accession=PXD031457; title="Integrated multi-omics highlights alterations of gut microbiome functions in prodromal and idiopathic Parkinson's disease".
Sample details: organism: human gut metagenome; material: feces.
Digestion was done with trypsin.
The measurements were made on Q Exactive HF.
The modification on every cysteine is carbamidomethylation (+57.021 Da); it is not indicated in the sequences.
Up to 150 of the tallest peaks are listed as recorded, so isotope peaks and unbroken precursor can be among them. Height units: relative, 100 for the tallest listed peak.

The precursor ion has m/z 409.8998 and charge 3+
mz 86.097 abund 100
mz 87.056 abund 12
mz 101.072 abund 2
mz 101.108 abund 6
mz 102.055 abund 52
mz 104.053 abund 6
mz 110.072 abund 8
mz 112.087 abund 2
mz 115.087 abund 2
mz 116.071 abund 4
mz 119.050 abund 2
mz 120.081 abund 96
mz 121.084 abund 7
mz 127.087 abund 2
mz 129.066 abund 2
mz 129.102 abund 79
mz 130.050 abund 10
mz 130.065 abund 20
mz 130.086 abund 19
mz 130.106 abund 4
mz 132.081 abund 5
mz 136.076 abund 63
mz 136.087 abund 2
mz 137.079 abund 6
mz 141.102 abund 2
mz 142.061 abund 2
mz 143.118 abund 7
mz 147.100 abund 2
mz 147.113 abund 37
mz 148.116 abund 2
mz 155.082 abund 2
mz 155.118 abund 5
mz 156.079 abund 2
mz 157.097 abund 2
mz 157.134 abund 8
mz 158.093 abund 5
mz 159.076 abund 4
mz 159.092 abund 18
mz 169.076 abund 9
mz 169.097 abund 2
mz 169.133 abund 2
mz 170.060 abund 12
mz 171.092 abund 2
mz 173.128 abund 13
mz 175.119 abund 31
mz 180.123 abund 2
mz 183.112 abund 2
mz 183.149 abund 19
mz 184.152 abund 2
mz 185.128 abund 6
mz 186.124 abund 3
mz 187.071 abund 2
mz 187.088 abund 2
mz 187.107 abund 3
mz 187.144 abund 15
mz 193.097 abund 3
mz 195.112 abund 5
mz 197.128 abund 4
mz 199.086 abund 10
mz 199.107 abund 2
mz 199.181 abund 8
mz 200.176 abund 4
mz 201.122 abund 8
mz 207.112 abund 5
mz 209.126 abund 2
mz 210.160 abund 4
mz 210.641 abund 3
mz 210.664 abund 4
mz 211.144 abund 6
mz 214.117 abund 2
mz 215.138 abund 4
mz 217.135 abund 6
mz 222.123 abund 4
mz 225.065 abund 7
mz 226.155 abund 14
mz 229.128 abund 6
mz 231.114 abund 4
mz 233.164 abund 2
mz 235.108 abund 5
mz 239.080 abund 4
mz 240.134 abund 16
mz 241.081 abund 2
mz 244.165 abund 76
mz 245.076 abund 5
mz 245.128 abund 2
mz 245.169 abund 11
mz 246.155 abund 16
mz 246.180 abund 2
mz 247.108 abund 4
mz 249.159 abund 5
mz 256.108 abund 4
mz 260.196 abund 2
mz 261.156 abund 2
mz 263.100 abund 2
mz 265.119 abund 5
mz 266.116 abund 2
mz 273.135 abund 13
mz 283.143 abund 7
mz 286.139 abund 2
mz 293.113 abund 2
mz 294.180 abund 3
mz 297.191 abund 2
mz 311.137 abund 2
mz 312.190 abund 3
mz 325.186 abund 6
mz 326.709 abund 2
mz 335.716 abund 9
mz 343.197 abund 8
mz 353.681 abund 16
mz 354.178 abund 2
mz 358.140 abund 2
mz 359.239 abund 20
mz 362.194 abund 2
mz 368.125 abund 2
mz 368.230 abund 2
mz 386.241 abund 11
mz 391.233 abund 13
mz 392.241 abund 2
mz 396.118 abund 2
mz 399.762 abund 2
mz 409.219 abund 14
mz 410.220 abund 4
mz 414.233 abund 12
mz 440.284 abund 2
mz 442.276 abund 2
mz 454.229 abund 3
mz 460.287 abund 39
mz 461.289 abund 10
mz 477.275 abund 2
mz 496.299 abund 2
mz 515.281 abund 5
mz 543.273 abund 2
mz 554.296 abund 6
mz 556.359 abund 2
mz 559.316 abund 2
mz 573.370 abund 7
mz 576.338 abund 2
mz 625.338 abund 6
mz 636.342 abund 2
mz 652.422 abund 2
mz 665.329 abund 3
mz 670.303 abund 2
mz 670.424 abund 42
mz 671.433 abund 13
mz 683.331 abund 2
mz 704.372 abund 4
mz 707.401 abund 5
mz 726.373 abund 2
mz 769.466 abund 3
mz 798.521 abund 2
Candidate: NWEKPITIAR
How sure: 99%
Other candidates: -
Modified residues: none
Formula: C56H90N16O15
Matched intensity: 31%
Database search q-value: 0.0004
Neutral mass: 1226.678 Da
Stretches of unproven order: N1-E3
Matched peaks:
y_1 175.119
y_2 246.155
y_3 359.239
y_3²⁺ 180.123
y_4 460.287
y_5 573.370
y_6 670.424
y_6²⁺ 335.716
y_7 798.521
y_7²⁺ 399.762
y_1-NH3 158.093
y_2-NH3 229.128
y_4-H2O 442.276
y_6-H2O²⁺ 326.709
a_1 87.056
a_2 273.135
internal-PIT-H2O 294.180
internal-PIT 312.190
internal-KPIT 440.284
Imm-L/I 86.097
Imm-K 101.108
Imm-E 102.055
Imm-R-NH3 112.087
Imm-W 159.092
y_4 13C 461.289
y_6 13C 671.433